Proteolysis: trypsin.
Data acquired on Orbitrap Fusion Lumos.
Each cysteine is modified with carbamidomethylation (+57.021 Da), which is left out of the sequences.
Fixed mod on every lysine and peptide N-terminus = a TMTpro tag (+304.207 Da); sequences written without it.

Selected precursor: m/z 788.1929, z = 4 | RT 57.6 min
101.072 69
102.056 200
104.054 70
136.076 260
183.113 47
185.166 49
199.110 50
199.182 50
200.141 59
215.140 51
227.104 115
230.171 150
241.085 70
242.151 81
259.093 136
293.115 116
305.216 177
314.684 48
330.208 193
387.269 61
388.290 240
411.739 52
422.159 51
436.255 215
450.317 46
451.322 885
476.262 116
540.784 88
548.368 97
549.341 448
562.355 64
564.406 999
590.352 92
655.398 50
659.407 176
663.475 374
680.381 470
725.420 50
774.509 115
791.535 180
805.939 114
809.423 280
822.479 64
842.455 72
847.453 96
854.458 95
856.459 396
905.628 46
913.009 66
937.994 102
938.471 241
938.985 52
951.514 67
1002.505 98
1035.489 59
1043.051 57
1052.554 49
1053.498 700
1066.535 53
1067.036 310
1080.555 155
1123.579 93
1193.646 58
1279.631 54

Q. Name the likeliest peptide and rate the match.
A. MLMEEDPEKYEELLQVIK - 99%

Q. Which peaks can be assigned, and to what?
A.
564.41 y2
451.32 y1
1053.50 b6
680.38 b3
549.34 b2
856.46 b9++
663.48 y3
1067.04 b12++
809.42 b4
136.08 imm Y
938.47 b5
436.26 b1
102.06 imm E
791.54 y4
305.22 tag ion
659.41 PEK internal
1080.56 PEKYEE internal
259.09 EE internal
293.12 YE internal
774.51 y4-NH3
227.10 PE internal
937.99 b10++
1002.51 b11++
847.45 b9-H2O++
854.46 EKYE internal
1123.58 b13++
242.15 LQ internal
104.05 imm M
241.09 EE-H2O internal
101.07 imm Q
951.51 PEKYE internal
562.36 EK internal
1035.49 b6-H2O
422.16 YEE internal
199.11 PE-CO internal
725.42 EKY internal

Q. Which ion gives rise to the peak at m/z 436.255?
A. The signal at m/z 436.255 corresponds to b1, namely the first residue (M), charge 1+.

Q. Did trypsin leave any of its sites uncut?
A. Uncut after K9; total 1.

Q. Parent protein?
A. NADPH-dependent 3-demethoxyubiquinone 3-hydroxylase, mitochondrial (Coq7, P97478), residues 155 to 172.

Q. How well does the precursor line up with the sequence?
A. The calculated m/z comes out at 788.1878, for an error of +6.5 ppm.